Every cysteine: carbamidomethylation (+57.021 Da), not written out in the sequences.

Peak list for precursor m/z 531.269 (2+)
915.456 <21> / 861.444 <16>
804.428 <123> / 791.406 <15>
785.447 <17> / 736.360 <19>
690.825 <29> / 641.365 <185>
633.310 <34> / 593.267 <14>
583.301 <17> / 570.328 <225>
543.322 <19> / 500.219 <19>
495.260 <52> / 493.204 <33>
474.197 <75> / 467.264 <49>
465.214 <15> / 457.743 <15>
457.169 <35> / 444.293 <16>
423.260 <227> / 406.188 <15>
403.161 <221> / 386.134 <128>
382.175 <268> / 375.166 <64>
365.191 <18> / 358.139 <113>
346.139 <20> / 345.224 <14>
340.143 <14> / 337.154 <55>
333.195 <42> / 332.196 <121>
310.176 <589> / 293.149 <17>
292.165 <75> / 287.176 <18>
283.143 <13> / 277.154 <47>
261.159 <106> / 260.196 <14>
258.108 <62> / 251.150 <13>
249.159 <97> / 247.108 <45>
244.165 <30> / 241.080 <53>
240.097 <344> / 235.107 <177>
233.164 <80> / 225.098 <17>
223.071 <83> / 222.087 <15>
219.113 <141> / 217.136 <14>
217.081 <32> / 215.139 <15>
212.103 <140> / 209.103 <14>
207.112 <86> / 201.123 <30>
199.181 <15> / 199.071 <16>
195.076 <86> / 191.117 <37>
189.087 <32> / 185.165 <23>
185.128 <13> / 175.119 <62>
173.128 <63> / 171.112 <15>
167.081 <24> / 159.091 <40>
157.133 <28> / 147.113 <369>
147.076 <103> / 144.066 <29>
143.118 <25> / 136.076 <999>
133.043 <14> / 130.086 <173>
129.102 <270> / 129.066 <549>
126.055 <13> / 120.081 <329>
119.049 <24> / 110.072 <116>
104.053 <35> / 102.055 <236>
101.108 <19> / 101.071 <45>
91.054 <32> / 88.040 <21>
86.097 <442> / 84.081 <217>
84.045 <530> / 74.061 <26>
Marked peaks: 84.045 Imm-E-H2O; 84.081 Imm-K-NH3; 86.097 Imm-L/I; 101.071 Imm-Q; 101.108 Imm-K; 102.055 a1+; 120.081 Imm-F; 129.102 y1-H2O+; 130.086 y1-NH3+; 136.076 Imm-Y; 147.113 y1+; 191.117 internal AF-CO; 207.112 internal YA-CO; 219.113 internal AF; 233.164 internal FL-CO; 235.107 internal YA; 240.097 b2-H2O+; 241.080 b2-NH3+; 258.108 b2+; 261.159 internal FL; 277.154 y4-NH3++; 292.165 y2-H2O+; 293.149 y2-NH3+; 310.176 y2+; 332.196 internal AFL; 382.175 internal YAF; 403.161 b3-H2O+; 423.260 y3+; 474.197 b4-H2O+; 495.260 internal YAFL; 570.328 y4+; 641.365 y5+; 804.428 y6+; 915.456 y7-NH3+
Best match: EQYAFLYK - 99%
Formula: C52H72N10O14
Theoretical neutral mass: 1060.5229 Da
Share of listed intensity explained: 71%
Cleavages seen: 6 of 7
Measured neutral mass: 1060.523 Da
Order not shown by the fragments: E1-Q2

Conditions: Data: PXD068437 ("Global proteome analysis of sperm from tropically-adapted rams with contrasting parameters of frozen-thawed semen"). The origin of the sample is Ovis aries. Conditions of this sample: strain: hair sheep. Proteolysis was carried out with trypsin. MS instrument: Q Exactive Plus.